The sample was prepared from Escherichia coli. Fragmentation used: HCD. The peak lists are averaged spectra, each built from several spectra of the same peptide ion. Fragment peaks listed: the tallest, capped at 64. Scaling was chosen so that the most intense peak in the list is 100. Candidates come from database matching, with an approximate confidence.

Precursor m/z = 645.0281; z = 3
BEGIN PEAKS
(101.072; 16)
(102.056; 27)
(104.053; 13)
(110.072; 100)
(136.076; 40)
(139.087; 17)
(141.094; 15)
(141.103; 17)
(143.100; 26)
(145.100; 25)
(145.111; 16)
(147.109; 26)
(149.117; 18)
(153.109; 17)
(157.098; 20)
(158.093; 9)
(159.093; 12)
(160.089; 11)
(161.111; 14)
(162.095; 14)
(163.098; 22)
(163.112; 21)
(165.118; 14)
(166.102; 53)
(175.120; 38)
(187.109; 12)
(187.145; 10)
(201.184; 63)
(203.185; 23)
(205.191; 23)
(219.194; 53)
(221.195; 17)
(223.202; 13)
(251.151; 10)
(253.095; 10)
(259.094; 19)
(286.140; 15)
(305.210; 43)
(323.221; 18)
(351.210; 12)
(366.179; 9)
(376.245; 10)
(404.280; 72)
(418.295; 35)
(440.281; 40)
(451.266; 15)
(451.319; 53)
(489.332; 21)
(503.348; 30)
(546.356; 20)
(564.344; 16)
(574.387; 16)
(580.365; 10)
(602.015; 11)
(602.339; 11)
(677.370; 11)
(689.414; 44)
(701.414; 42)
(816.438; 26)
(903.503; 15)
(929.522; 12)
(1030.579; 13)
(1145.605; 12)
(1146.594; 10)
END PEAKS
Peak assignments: {"y1": 175.120, "y3": 451.266, "y4": 564.344, "y5": 701.414, "y5++": 351.210, "y6": 816.438, "y7": 929.522, "y8": 1030.579, "y9": 1145.605, "b1": 404.280, "b2": 503.348, "b3": 574.387, "b4": 689.414, "b6": 903.503, "y1-NH3": 158.093, "int. VAD": 286.140, "int. LDH": 366.179, "Imm-H": 110.072, "Imm-Y": 136.076, "intact tag": 305.210, "y9 13C": 1146.594}
Putative peptide: [iTRAQ8plex]-VVADVDTLDHLYLR
ID confidence: 0.99
Competing matches: -
Chemical formula: C80[13C]7H141N22[15N]O26
Calculated mass: 1932.0623 Da
Share of listed intensity explained: 39%
Source protein: Glutathione/L-cysteine transport system ATP-binding/permease protein CydC (cydC, P23886)
Order not fixed by the main ion series: Y12-L13